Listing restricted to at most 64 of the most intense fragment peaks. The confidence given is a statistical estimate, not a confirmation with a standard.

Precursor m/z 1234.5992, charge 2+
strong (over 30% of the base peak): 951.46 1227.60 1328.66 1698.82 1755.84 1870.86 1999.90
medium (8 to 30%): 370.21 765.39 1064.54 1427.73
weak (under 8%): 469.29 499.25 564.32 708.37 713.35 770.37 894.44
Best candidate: VAAQVEDGPC(pam)VTYIGEGGSGNFVK (75%)
Assigned peaks: y(5) 564.32, y(7) +GS 708.37, y(8) +G 765.39, y(9) +E 894.44, y(10) +G 951.46, y(11) +I 1064.54, y(12) +Y 1227.60, y(13) +T 1328.66, y(14) +V 1427.73, y(16) +PC(pam) 1698.82, y(17) +G 1755.84, y(18) +D 1870.86, y(19) +E 1999.90, b(4) 370.21, b(7) +VED 713.35, b(8) +G 770.37

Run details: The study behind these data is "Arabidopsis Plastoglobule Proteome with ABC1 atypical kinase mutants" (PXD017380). Source species: Arabidopsis thaliana. Sample details: strain: Col-0; time: 2.5 weeks growth; medium: soil, 16 hour photoperiod. Protein cleavage by trypsin. Note that the instrument was Q Exactive.